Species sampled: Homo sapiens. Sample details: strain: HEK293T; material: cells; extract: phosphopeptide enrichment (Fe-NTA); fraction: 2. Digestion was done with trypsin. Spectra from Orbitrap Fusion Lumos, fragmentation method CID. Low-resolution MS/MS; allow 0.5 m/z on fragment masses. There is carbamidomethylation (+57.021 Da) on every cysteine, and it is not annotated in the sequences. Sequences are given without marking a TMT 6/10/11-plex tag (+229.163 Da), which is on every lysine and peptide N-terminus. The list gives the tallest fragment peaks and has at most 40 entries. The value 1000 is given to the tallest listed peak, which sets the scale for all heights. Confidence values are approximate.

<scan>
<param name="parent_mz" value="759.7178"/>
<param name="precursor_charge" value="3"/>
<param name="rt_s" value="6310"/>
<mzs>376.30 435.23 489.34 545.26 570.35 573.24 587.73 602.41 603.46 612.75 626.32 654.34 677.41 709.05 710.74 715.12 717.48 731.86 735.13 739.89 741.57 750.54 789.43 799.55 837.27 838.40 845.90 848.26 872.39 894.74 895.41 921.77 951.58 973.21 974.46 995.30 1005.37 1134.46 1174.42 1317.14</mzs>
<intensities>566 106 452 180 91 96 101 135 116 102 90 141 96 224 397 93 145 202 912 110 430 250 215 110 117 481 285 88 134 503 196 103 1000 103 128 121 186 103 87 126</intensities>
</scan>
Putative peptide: DVT[Phospho]VLS[Phospho]VAEEQDLLK
Conf.: near certain
Not ruled out: none close
PTMs: phosphorylation on T3 and phosphorylation on S6; Calculated mass: 2276.1360 Da; Bonds covered: 6 of 14; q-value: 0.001; Protein: Zinc finger protein 638 (ZNF638, Q14966); Protein positions: 1662-1676; Neutral mass: 2276.132 Da
Labelled peaks: 951.58 [b14²⁺]; 376.30 [y1]; 894.74 [b13²⁺]; 838.40 [b12²⁺]; 489.34 [y2]; 845.90 [b13-H3PO4²⁺]; 789.43 [b12-H3PO4²⁺]; 731.86 [b11-H3PO4²⁺]; 717.48 [y4]; 602.41 [y3]; 974.46 [y6]; 587.73 [b8²⁺ or y8²⁺]; 626.32 [b4-H3PO4]; 1174.42 [b8]